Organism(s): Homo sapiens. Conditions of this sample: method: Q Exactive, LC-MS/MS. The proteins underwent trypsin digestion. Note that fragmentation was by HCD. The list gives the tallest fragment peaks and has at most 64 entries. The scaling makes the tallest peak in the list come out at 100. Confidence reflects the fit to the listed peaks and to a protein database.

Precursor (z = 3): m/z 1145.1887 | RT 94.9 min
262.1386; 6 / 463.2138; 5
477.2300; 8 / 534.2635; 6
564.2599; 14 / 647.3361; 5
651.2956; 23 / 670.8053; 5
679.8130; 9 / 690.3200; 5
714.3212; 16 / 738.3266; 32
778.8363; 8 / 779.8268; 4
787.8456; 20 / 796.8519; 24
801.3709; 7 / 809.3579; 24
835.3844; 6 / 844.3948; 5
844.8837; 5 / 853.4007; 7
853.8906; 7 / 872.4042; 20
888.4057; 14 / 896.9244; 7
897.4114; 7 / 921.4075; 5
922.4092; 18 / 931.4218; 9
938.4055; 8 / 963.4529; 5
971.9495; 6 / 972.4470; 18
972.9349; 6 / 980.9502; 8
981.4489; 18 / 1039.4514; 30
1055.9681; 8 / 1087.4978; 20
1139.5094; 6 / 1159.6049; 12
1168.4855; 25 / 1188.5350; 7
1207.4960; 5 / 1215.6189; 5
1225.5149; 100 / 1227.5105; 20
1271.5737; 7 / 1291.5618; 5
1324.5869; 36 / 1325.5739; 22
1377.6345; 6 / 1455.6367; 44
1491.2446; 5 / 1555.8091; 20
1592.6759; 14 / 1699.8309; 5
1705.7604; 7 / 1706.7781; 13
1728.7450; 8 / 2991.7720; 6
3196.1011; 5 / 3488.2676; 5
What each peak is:
mz,ion
262.1386,y2
477.2300,y4
564.2599,y5
651.2956,y6
679.8130,b13-H2O^2
738.3266,y7
787.8456,b15-H2O^2
796.8519,b15^2
801.3709,b7
809.3579,y8
844.3948,b16-H2O^2
844.8837,b16-NH3^2
853.4007,b16^2
872.4042,b8
888.4057,b17-NH3^2
896.9244,b17^2
921.4075,y18^2
931.4218,b18-H2O^2
938.4055,y9
980.9502,b19-H2O^2
981.4489,b19-NH3^2
1039.4514,y10
1087.4978,b10
1139.5094,p-NH3^3
1168.4855,y11
1188.5350,b11
1207.4960,y12-H2O
1225.5149,y12
1271.5737,b12-H2O
1324.5869,y13
1455.6367,y14
1592.6759,b15
1705.7604,b16
1706.7781,b16+i
1728.7450,y17
Peptide call: EGEVRETASQTTSSEISSVMVGETEASSSSQDK, probability 99%
Modifications: none
Chemical formula: C135H225N39O63S
Monoisotopic mass: 3432.5322 Da
Mass error: +3.5 ppm
Explained intensity: 70%
Cleavages seen: 19 of 32
Protein match: Serine/threonine-protein phosphatase 4 regulatory subunit 2 (PPP4R2, Q9NY27)
Measured neutral mass: 3432.544 Da
Order not shown by the fragments: E1-T7, S9-Q10, T12-E15, S18-V19, S30-Q31, D32-K33